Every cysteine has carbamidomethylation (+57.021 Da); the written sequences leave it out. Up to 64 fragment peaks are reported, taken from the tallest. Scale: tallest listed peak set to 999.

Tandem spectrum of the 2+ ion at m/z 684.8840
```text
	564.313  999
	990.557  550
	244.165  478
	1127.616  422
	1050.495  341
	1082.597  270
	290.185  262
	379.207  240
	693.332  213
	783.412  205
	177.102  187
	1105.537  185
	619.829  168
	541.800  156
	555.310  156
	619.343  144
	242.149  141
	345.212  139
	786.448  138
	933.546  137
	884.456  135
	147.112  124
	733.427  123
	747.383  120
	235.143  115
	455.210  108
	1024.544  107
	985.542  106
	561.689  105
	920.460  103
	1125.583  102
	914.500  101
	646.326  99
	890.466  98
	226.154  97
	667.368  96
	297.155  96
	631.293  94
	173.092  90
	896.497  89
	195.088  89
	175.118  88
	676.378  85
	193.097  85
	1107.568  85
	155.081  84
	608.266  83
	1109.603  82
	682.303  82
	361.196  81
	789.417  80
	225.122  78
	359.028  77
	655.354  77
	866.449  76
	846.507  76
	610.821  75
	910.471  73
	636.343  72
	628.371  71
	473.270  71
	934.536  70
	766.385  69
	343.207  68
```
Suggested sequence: LQHGSLFLQTPK (near certain, 99%)
Error: -2.0 ppm | Bond coverage: 10 of 11 | From protein: L-lactate dehydrogenase B chain (LDHB, P07195) | Position in protein: 66-77 | Protein's organism: Homo sapiens | Observed mass: 1367.753 Da | Order taken from the database: L1-Q2
Fragment annotation: y1+ (147.112) | internal HG (195.088) | b2-NH3+ (225.122) | y2-H2O+ (226.154) | b2+ (242.149) | y2+ (244.165) | y3+ (345.212) | b3-H2O+ (361.196) | b3+ (379.207) | y4+ (473.270) | y10-H2O++ (555.310) | y10++ (564.313) | y11-NH3++ (619.829) | b6+ (636.343) | y6+ (733.427) | b7-NH3+ (766.385) | b7+ (783.412) | y7+ (846.507) | b8+ (896.497) | y8+ (933.546) | y9+ (990.557) | y10-H2O+ (1109.603) | y10+ (1127.616)

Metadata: The sample was obtained from Homo sapiens. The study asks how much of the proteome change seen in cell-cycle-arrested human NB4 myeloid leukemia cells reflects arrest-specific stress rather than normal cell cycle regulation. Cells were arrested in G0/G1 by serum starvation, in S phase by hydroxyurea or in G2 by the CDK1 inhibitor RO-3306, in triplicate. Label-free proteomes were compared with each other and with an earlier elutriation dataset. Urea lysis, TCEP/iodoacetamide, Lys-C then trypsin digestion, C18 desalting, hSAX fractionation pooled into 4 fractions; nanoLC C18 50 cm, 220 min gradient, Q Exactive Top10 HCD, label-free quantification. The fragments were produced by HCD.